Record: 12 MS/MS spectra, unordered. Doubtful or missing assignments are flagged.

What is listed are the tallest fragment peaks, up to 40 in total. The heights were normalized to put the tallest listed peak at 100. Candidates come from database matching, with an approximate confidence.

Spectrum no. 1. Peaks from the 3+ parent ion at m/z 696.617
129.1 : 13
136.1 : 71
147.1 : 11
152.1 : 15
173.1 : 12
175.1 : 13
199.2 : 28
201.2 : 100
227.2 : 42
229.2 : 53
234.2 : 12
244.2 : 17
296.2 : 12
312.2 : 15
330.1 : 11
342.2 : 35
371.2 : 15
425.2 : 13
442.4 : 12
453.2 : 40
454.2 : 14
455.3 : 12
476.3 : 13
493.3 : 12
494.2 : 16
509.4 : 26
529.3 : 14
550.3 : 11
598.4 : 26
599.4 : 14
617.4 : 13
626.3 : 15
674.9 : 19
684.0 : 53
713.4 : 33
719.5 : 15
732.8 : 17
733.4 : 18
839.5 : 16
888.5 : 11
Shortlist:
1. DIILAPES[+79.9663]CEGS[+79.9663]PSSAHSK	0.90
Bonds covered: 9 of 18
What each peak is: 129.1 y1-18, 147.1 y1, 201.2 a2, 229.2 b2, 234.2 y2, 342.2 b3, 371.2 y3, 425.2 y4-17, 442.4 y4, 529.3 y5, 598.4 y6-18, 713.4 y7, 733.4 y13^2+

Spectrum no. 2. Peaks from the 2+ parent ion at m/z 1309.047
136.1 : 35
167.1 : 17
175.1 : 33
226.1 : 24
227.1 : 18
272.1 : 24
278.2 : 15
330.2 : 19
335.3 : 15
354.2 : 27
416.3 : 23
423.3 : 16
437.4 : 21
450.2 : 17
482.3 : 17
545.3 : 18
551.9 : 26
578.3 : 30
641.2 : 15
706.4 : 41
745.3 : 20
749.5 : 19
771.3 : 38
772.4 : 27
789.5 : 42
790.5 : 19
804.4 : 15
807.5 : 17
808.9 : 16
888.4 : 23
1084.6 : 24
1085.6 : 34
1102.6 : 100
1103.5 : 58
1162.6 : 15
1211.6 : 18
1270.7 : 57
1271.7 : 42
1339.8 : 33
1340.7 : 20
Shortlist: unknown

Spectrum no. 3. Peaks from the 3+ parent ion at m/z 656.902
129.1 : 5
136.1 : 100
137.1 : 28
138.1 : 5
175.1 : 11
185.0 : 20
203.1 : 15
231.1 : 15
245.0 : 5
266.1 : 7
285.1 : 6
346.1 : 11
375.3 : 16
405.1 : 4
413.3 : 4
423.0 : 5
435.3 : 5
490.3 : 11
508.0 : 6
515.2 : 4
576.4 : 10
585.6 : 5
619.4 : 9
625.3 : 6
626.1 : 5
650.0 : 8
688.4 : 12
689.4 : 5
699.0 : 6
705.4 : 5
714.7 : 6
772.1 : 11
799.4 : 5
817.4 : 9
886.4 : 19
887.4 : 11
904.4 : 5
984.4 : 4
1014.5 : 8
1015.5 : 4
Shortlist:
1. DDDEFHKS[+79.9663]ES[+79.9663]EDSIR	0.99
Bonds covered: 6 of 14
What each peak is: 175.1 y1, 203.1 a2, 231.1 b2, 346.1 b3, 375.3 y3, 435.3 b7-18^2+, 490.3 y4, 619.4 y5, 625.3 y10-98^2+, 688.4 y6-98, 689.4 y6-98 iso1, 699.0 y11-98^2+, 817.4 y7-98, 984.4 y8-98

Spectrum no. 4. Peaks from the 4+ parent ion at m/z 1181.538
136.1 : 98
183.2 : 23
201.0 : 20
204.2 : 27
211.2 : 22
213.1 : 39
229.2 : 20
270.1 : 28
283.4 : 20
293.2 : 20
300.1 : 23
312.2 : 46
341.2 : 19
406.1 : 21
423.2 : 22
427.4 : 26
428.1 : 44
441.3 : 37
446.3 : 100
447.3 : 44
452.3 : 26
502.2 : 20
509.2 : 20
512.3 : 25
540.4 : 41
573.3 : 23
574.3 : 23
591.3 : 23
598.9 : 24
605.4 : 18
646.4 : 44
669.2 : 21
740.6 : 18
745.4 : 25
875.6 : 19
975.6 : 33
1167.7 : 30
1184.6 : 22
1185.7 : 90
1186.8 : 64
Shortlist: unidentified

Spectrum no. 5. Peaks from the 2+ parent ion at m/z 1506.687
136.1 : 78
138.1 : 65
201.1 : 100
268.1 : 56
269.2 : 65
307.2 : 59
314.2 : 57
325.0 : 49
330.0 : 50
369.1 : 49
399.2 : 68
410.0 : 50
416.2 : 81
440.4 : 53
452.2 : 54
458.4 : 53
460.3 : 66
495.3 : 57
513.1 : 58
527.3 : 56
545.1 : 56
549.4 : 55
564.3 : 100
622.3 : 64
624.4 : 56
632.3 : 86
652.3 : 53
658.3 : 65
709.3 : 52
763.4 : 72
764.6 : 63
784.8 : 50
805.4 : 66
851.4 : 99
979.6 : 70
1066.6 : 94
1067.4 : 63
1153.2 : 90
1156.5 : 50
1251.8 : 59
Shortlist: not identified

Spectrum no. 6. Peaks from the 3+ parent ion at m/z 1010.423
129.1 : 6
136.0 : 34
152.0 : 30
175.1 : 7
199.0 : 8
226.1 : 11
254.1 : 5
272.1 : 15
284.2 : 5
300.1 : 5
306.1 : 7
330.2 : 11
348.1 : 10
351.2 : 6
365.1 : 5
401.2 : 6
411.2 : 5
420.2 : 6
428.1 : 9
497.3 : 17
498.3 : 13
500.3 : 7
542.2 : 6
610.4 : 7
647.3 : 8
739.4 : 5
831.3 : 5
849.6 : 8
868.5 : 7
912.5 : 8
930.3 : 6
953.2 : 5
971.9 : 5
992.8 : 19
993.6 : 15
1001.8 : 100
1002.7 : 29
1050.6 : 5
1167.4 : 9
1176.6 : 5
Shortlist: no reliable match

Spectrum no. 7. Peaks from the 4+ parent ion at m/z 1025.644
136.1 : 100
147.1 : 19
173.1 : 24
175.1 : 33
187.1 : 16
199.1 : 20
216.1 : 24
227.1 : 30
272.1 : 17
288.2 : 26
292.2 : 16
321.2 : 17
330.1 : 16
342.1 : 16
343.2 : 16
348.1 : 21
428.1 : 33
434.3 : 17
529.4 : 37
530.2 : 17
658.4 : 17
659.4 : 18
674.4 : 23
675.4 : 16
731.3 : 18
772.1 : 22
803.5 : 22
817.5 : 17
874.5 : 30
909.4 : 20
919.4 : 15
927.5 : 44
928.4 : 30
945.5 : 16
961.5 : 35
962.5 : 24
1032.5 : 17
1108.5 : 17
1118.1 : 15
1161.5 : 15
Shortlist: unidentified

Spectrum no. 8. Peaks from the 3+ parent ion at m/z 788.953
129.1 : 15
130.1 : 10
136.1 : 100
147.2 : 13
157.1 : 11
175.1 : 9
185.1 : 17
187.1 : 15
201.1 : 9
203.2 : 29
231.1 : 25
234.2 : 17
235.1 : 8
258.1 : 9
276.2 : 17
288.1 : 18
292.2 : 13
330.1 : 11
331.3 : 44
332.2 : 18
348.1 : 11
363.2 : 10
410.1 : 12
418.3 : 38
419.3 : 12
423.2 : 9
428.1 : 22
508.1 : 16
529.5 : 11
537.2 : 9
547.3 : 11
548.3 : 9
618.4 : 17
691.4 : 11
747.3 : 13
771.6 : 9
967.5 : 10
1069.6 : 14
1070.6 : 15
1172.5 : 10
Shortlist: no peptide assigned

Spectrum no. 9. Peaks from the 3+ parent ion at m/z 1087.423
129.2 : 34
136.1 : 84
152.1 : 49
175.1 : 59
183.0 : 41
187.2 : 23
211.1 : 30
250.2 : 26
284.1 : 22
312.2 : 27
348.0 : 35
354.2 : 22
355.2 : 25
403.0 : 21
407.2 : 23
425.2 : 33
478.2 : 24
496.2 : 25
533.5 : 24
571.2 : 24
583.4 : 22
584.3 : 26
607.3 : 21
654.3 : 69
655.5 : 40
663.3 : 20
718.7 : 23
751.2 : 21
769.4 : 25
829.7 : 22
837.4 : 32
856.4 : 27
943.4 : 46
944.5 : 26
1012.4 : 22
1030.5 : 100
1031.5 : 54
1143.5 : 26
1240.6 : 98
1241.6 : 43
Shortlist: no confident match

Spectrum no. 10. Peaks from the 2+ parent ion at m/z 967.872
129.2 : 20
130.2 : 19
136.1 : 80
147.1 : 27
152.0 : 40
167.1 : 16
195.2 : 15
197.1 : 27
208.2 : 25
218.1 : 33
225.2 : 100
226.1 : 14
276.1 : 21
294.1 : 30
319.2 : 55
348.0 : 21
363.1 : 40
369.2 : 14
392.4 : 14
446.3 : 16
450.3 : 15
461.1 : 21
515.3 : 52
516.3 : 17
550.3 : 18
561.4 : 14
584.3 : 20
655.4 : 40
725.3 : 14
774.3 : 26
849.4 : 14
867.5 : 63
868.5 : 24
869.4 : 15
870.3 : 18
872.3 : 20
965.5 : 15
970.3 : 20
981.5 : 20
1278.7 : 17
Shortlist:
1. SHS[+79.9663]S[+79.9663]PSLNPDAS[+79.9663]PVTAK	0.95
Bonds covered: 6 of 16
What each peak is: 129.2 y1-18, 147.1 y1, 197.1 a2, 218.1 y2, 225.2 b2, 294.1 b3-98, 319.2 y3, 461.1 b4-98, 515.3 y5, 516.3 y5 iso1, 584.3 y6-98, 655.4 y7-98, 725.3 b6-18, 867.5 y9-98, 872.3 b8-98, 965.5 y9, 970.3 b8, 981.5 y10-98, 1278.7 y13-98

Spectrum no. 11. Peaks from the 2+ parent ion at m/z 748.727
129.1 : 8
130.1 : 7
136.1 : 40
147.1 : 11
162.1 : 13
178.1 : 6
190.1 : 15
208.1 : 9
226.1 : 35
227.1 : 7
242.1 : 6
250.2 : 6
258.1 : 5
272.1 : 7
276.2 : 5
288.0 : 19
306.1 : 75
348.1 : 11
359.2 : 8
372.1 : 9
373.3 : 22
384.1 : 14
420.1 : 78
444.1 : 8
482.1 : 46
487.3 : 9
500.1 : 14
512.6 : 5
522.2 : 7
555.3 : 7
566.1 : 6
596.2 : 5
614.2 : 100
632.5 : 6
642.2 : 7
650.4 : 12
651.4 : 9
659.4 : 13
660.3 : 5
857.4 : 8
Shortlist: no confident match

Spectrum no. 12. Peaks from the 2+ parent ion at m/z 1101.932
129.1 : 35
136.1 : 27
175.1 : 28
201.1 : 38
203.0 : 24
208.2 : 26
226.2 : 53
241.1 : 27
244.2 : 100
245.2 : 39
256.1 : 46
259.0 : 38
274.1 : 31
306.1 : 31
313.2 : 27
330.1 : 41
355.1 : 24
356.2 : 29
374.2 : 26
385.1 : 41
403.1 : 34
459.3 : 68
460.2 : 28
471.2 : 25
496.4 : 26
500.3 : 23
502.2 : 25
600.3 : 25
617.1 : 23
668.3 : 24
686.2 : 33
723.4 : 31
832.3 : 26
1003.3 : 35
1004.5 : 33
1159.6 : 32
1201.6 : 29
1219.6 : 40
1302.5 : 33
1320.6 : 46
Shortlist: no confident match

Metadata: The sample was prepared from Mus musculus. The experiment used Orbitrap Fusion Lumos as its mass spectrometer. Fragments were measured at unit resolution, so match them within 0.5 m/z.